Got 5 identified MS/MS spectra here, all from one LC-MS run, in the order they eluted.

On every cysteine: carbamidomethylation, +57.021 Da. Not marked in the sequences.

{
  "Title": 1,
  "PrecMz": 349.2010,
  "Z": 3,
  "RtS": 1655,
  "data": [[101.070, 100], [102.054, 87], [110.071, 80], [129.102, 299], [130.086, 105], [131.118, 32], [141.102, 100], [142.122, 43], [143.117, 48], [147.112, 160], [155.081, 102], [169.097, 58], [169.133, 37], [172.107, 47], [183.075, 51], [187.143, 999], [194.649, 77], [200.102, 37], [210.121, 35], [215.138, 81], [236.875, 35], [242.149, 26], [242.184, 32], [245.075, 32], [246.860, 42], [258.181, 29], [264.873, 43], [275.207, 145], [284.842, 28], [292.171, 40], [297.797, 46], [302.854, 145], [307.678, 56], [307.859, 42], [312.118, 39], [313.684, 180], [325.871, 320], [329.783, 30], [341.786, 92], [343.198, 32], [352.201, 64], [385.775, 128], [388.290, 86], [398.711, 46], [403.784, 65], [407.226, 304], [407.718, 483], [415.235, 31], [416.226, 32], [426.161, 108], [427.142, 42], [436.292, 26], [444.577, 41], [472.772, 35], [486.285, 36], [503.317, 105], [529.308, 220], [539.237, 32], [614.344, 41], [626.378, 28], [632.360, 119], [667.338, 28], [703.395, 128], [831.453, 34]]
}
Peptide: TIQAEDIKK - 99%
Mass error: -0.3 ppm
Backbone bonds with an ion: 8 of 8
Ions assigned:
  187.14 a2
  407.72 y7-NH3++
  407.23 y7-H2O++
  129.10 y1-H2O
  147.11 y1
  275.21 y2
  703.40 y6
  632.36 y5
  130.09 y1-NH3
  503.32 y4
  101.07 Imm-Q
  102.05 Imm-E
  388.29 y3
  215.14 b2
  194.65 y3++
  352.20 y6++
  307.68 y5-H2O++
  172.11 internal-QA-CO
  614.34 y5-H2O
  200.10 internal-QA
  486.29 y4-NH3
  472.77 y8++
  831.45 y7
  242.18 internal-IK
  416.23 y7++
  343.20 b3
  245.08 internal-ED
  258.18 y2-NH3
  242.15 internal-IQ

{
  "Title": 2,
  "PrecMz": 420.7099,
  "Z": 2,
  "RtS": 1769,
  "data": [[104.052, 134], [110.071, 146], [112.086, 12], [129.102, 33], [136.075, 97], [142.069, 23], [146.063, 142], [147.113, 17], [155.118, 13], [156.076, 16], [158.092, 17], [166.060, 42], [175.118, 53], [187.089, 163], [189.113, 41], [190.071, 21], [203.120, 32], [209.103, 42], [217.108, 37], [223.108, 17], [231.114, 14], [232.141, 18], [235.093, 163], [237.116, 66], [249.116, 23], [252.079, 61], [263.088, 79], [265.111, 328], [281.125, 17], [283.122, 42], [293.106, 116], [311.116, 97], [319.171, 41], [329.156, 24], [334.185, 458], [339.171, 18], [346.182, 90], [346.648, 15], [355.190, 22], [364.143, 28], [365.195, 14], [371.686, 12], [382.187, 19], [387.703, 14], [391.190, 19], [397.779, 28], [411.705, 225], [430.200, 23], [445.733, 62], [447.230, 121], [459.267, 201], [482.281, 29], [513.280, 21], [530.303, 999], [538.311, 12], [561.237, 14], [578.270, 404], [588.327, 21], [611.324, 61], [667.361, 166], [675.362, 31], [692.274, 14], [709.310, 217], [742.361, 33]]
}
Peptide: [Acetyl]-MHAINGR - 99%
Mass error: -2.3 ppm
Backbone bonds with an ion: 6 of 6
Ions assigned:
  530.30 y5
  334.19 y6++
  411.71 parent-H2O++
  459.27 y4
  667.36 y6
  110.07 Imm-H
  146.06 a1
  104.05 Imm-M
  293.11 b2-H2O
  311.12 b2
  346.18 y3
  175.12 y1
  209.10 internal-HA
  283.12 a2
  364.14 b3-H2O
  329.16 y3-NH3
  513.28 y5-NH3
  232.14 y2
  158.09 y1-NH3
  112.09 Imm-R-NH3

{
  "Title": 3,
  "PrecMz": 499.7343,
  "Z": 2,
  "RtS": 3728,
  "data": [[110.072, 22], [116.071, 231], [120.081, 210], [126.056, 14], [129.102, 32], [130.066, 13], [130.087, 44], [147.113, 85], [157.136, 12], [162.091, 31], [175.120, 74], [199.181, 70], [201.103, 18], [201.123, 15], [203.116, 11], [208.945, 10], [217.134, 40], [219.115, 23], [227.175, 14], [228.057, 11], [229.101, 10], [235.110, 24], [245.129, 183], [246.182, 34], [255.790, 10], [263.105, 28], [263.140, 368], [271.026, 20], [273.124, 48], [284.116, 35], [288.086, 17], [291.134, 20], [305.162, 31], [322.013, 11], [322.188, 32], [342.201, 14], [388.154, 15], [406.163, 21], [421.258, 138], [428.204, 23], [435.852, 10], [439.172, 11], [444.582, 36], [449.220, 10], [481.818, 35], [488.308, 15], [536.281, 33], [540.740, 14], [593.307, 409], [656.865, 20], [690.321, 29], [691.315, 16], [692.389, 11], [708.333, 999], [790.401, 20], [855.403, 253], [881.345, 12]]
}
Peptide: [Acetyl]-TFDGDVFR - 99%
Mass error: +3.5 ppm
Backbone bonds with an ion: 7 of 7
Ions assigned:
  708.33 y6
  593.31 y5
  263.14 a2
  855.40 y7
  116.07 a1
  120.08 Imm-F
  421.26 y3
  175.12 y1
  273.12 b2-H2O
  536.28 y4
  322.19 y2
  305.16 y2-NH3
  690.32 y6-H2O
  263.11 internal-FD
  235.11 internal-FD-CO
  428.20 y7++
  406.16 b3
  291.13 b2
  288.09 internal-DGD
  691.32 y6-NH3
  388.15 b3-H2O

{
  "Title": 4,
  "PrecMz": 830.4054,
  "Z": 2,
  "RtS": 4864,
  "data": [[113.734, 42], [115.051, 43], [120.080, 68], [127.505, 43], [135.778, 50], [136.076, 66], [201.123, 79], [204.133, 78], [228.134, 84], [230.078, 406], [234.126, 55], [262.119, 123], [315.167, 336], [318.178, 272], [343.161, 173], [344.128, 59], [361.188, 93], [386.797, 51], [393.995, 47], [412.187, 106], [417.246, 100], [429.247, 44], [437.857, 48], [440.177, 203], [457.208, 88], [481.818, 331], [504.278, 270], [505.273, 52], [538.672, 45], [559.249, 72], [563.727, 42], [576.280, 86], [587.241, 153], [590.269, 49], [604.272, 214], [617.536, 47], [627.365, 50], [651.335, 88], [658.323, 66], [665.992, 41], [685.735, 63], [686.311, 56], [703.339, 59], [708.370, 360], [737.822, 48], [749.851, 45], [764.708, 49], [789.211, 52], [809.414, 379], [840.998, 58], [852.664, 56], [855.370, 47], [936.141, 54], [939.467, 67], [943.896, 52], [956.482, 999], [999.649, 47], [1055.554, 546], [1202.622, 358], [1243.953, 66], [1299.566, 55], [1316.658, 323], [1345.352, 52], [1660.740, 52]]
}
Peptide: GGDINFVFTGFSVNGK as its M+1 isotope - 90%
Backbone bonds with an ion: 12 of 15
Ions assigned:
  956.48 y9
  1055.55 y10
  230.08 b3
  809.41 y8
  708.37 y7
  1202.62 y11
  315.17 a4
  1316.66 y12
  318.18 y3
  504.28 y5
  604.27 b6
  440.18 b5-NH3
  343.16 b4
  587.24 b6-NH3
  262.12 internal-NF
  417.25 y4
  361.19 internal-NFV
  457.21 b5
  576.28 a6
  228.13 internal-IN
  204.13 y2
  120.08 Imm-F
  939.47 y9-NH3
  703.34 b7
  686.31 b7-NH3
  234.13 internal-NF-CO
  115.05 b2

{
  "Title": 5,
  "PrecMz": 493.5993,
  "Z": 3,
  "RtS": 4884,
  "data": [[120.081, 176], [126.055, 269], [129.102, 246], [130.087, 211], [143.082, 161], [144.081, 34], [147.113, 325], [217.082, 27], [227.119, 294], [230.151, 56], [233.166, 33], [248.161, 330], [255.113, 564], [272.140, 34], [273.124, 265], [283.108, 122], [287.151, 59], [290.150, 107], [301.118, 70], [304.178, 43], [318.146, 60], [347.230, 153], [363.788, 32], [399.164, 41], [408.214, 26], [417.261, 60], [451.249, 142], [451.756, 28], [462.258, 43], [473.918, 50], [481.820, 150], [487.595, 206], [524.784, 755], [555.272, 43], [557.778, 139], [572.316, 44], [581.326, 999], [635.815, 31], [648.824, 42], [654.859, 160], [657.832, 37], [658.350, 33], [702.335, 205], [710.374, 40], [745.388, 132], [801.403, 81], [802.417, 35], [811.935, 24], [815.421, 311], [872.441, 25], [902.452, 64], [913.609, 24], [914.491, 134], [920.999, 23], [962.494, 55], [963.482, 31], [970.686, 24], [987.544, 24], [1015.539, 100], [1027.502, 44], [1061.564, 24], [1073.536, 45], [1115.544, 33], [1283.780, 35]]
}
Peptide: [Acetyl]-QFLFRPWDVTK - 99%
Mass error: +2.9 ppm
Backbone bonds with an ion: 9 of 10
Ions assigned:
  581.33 y9++
  524.78 y8++
  248.16 y2
  147.11 y1
  129.10 y1-H2O
  130.09 y1-NH3
  487.60 parent-H2O+++
  120.08 Imm-F
  143.08 a1
  654.86 y10++
  347.23 y3
  451.25 y7++
  557.78 b8-H2O++
  745.39 y6
  290.15 a2
  301.12 b2-NH3
  417.26 internal-LFR
  318.15 b2
  230.15 y2-H2O
  572.32 y9-H2O++
  304.18 internal-FR
  462.26 y4
  555.27 internal-RPWD
  399.16 internal-PWD
  657.83 b10-H2O++

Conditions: Taxon: Homo sapiens. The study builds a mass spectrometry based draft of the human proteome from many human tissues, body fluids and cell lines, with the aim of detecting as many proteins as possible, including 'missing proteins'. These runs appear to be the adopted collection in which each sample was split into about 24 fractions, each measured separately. Proteins were subjected to digestion with trypsin. Fragmentation was done with HCD.